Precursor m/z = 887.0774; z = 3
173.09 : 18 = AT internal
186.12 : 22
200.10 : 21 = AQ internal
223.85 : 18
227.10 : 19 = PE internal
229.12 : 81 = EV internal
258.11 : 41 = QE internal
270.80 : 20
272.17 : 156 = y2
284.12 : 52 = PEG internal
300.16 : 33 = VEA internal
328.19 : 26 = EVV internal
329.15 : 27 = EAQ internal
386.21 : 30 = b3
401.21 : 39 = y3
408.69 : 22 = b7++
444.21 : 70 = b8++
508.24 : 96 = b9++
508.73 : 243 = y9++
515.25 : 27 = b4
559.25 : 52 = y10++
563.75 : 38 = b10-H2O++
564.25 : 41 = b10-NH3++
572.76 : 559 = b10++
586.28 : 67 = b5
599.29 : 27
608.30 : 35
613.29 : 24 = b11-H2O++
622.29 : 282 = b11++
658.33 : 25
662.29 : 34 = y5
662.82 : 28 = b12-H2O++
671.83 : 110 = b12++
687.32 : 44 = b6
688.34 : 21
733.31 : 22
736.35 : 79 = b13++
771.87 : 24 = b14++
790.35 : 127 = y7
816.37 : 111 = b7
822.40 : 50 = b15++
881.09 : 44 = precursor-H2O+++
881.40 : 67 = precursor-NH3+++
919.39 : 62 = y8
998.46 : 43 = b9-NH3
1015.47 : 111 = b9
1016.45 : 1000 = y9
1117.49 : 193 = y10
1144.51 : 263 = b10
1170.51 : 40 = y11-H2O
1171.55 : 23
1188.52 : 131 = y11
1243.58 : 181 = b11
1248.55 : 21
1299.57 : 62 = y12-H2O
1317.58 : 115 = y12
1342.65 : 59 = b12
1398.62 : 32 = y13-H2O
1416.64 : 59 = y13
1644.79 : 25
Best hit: K[Carbamidomethyl]AEEATEAQEVVEATPEGAC[Carbamidomethyl]TEPR (tentative); else [Carbamidomethyl]-KAEEATEAQEVVEATPEGAC[Carbamidomethyl]TEPR (doubtful); else KAE[Carbamidomethyl]EATEAQEVVEATPEGAC[Carbamidomethyl]TEPR (doubtful)
Source protein: Surfeit locus protein 6 (SURF6, O75683)
Location: 170-193

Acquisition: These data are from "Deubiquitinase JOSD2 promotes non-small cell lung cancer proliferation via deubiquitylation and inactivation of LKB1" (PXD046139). The sample derives from Homo sapiens. Proteins were proteolysed with trypsin. The measurements used Q Exactive Plus as the mass spectrometer and HCD for fragmentation.